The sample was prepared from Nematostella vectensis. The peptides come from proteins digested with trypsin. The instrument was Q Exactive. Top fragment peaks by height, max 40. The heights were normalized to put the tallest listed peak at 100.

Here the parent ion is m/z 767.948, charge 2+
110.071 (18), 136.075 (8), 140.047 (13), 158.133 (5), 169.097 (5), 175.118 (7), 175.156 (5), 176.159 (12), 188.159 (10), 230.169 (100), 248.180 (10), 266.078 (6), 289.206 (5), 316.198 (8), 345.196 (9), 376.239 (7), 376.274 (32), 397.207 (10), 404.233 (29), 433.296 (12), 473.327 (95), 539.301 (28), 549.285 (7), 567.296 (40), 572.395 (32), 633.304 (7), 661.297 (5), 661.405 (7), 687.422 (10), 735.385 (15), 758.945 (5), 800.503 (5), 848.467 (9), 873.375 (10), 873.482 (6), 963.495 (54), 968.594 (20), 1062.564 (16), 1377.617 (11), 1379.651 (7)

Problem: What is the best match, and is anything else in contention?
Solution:
  [+229.1629]-SSYPAIDVPK[+229.1629] (99%)

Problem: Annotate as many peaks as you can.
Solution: 376.274 = y1; 473.327 = y2; 572.395 = y3; 687.422 = y4; 800.503 = y5; 968.594 = y7; 404.233 = b2; 567.296 = b3; 735.385 = b5; 848.467 = b6; 963.495 = b7; 1062.564 = b8; 549.285 = b3-H2O; 289.206 = a1; 376.239 = a2; 539.301 = a3; 758.945 = prec-H2O++; 169.097 = int(PA); 397.207 = int(PAID); 136.075 = Imm-Y; 230.169 = tag ion

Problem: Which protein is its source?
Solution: Luciferin 4-monooxygenase (NEMVEDRAFT_v1g114506, A7SDT0), residues 7 to 16.

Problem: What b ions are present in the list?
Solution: b2, b3, b5, b6, b7 and b8.